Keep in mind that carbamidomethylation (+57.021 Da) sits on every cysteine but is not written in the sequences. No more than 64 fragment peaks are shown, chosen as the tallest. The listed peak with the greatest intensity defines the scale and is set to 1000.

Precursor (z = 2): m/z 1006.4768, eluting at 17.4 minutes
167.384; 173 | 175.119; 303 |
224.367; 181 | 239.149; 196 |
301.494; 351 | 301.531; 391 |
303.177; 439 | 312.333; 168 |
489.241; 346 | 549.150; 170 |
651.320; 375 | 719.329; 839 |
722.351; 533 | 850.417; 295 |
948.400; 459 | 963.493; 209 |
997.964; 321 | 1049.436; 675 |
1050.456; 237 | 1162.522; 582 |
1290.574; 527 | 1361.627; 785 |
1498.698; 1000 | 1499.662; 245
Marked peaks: 175.119 = y1 +R; 303.177 = y2 +Q; 489.241 = y4 +GE; 719.329 = y6 +TE; 948.400 = y9 +GGD; 1049.436 = y10 +T; 1162.522 = y11 +L; 1290.574 = y12 +Q; 1361.627 = y13 +A; 1498.698 = y14 +H; 651.320 = b6; 722.351 = b7 +A; 850.417 = b8 +Q; 963.493 = b9 +L; 239.149 = b3-H2O; 997.964 = prec-NH3^2+
Sequence: GKAQEHAQLTGGDTEGEQR
Reliability: almost certain
Molecular formula: C80H130N28O33
Error: +1.8 ppm
Backbone bonds with an ion: 10 of 18
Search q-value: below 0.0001
Neutral mass: 2010.939 Da
Residues the ladder does not order: G1-E5, G11-D13, T14-E15, G16-E17

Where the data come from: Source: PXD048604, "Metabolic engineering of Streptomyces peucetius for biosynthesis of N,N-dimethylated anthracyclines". Species: Streptomyces peucetius subsp. caesius. Proteins were cut into peptides with trypsin. Mass spectrometer: Q Exactive HF. Fragmentation method: HCD.